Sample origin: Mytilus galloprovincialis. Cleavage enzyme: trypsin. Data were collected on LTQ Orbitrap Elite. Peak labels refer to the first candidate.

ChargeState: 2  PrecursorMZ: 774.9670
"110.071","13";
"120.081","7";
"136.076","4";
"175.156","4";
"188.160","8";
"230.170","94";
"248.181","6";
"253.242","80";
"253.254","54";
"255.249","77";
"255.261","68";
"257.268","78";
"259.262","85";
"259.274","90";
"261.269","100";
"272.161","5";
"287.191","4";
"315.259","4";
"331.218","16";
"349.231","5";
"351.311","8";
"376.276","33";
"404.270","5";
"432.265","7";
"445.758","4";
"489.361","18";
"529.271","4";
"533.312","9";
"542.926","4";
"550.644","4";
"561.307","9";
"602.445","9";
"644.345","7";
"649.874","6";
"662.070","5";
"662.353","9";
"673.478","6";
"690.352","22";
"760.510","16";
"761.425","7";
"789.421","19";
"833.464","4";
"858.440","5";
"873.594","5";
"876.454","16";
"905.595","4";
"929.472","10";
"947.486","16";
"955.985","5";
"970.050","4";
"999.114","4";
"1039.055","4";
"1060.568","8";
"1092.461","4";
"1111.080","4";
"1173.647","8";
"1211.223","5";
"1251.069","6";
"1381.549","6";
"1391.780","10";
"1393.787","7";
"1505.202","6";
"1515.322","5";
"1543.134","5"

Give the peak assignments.
376.276  y1+ +K(+229.16)
489.361  y2+ +L
602.445  y3+ +I
673.478  y4+ +A
760.510  y5+ +S
331.218  b1+ +(+229.16)-T
432.265  b2+ +T
561.307  b3+ +E
690.352  b4+ +E
789.421  b5+ +V
876.454  b6+ +S
947.486  b7+ +A
1060.568  b8+ +I
1173.647  b9+ +L
858.440  b6-H2O+
929.472  b7-H2O+
404.270  a2+
533.312  a3+
662.353  a4+
761.425  a5+
230.170  cleaved tag

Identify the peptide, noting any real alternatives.
1) (+229.16)-TTEEVSAILK(+229.16) | 0.99